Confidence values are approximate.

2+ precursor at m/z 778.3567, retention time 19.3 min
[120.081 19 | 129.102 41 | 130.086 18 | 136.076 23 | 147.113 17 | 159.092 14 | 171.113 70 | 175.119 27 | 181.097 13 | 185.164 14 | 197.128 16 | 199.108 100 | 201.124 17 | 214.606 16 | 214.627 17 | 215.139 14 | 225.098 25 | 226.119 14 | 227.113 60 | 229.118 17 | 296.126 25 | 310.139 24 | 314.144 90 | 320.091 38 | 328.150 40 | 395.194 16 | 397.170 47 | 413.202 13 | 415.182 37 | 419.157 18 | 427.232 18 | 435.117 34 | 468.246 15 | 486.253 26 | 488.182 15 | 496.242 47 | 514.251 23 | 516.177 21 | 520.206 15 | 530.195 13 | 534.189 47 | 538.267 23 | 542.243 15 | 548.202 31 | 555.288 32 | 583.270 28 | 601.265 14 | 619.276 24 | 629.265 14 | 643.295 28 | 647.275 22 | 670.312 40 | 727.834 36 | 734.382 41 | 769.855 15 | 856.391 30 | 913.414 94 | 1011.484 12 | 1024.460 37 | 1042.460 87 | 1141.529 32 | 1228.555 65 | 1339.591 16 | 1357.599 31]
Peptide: TPESVEGWDQISHA (confidence 99%)
Mods: none
Formula: C67H98N18O25
Error: +2.4 ppm
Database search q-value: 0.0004
Neutral mass: 1554.699 Da
Identified fragments:
[120.081 19 <?> | 129.102 41 <?> | 130.086 18 <?> | 136.076 23 <?> | 147.113 17 <?> | 159.092 14 <W immonium> | 171.113 70 <a2> | 175.119 27 <?> | 181.097 13 <b2-H2O> | 185.164 14 <?> | 197.128 16 <?> | 199.108 100 <b2> | 201.124 17 <internal IS> | 214.606 16 <?> | 214.627 17 <?> | 215.139 14 <?> | 225.098 25 <internal SH> | 226.119 14 <?> | 227.113 60 <y2> | 229.118 17 <internal VE> | 296.126 25 <?> | 310.139 24 <b3-H2O> | 314.144 90 <y3> | 320.091 38 <?> | 328.150 40 <b3> | 395.194 16 <?> | 397.170 47 <b4-H2O> | 413.202 13 <internal PESV> | 415.182 37 <b4> | 419.157 18 <?> | 427.232 18 <y4> | 435.117 34 <?> | 468.246 15 <?> | 486.253 26 <a5> | 488.182 15 <?> | 496.242 47 <b5-H2O> | 514.251 23 <b5> | 516.177 21 <?> | 520.206 15 <?> | 530.195 13 <?> | 534.189 47 <?> | 538.267 23 <y5-NH3> | 542.243 15 <internal PESVE> | 548.202 31 <?> | 555.288 32 <y5> | 583.270 28 <?> | 601.265 14 <?> | 619.276 24 <?> | 629.265 14 <?> | 643.295 28 <b6> | 647.275 22 <?> | 670.312 40 <y6> | 727.834 36 <y13(2+)> | 734.382 41 <?> | 769.855 15 <?> | 856.391 30 <y7> | 913.414 94 <y8> | 1011.484 12 <?> | 1024.460 37 <y9-H2O> | 1042.460 87 <y9> | 1141.529 32 <y10> | 1228.555 65 <y11> | 1339.591 16 <y12-H2O> | 1357.599 31 <y12>]

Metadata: Proteolytic enzyme: trypsin. For these measurements the instrument was Q Exactive HF and fragmentation was done by HCD.